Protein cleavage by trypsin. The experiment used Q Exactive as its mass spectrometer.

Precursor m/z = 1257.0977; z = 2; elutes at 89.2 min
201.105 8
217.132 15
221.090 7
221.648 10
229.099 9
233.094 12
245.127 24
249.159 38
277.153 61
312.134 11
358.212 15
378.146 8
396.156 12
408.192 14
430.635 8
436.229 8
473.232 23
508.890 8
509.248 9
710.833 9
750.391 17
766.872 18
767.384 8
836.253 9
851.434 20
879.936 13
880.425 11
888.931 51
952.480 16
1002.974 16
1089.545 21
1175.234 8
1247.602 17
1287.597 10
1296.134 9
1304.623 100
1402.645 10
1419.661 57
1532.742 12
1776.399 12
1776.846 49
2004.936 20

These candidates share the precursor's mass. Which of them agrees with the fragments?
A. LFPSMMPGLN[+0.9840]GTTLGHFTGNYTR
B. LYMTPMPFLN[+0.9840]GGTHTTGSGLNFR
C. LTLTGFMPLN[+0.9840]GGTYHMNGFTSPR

B
The matched b and y ions number 2 for A, 17 for B and 1 for C.

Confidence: 99%
Labelled peaks:
* 201.105 = PM-CO internal
* 217.132 = PF-CO internal
* 229.099 = PM internal
* 233.094 = MT internal
* 245.127 = PF internal
* 249.159 = a2
* 277.153 = b2
* 358.212 = PFL internal
* 378.146 = YMT-H2O internal
* 396.156 = YMT internal
* 408.192 = b3
* 436.229 = y3
* 509.248 = b4
* 750.391 = y7
* 766.872 = y15 2+
* 851.434 = y8
* 879.936 = y17-H2O 2+
* 880.425 = y17-NH3 2+
* 888.931 = y17 2+
* 952.480 = y9
* 1002.974 = y19 2+
* 1089.545 = y10
* 1247.602 = y12
* 1287.597 = y13-NH3
* 1304.623 = y13
* 1402.645 = y14-NH3
* 1419.661 = y14
* 1532.742 = y15
* 1776.846 = y17
* 2004.936 = y19